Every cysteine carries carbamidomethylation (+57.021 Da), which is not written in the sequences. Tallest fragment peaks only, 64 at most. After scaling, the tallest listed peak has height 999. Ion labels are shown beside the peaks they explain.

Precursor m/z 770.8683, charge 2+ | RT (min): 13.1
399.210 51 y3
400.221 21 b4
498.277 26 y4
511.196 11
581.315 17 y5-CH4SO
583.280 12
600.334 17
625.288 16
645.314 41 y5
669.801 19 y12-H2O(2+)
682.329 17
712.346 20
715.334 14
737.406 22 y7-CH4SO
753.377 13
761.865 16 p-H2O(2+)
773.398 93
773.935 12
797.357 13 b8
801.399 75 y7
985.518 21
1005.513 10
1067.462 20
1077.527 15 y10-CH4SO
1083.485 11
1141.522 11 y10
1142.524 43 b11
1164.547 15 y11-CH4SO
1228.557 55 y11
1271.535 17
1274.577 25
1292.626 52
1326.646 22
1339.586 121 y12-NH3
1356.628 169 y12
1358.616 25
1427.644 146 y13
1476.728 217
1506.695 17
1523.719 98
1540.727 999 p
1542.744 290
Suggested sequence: LAQSN[-17.0265]GWGVM[+15.9949]VSHR (prob. 0.70)
Precursor neutral mass: 1539.722 Da

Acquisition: Source species: Mus musculus. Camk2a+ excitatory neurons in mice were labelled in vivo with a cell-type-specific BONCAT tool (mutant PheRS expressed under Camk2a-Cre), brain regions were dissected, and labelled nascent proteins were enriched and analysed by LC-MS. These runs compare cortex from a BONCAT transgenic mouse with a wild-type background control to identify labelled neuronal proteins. The sample: extract: BONCAT-labelled protein enrichment (DBCO beads). Proteolysis was carried out with trypsin. Run on timsTOF Pro.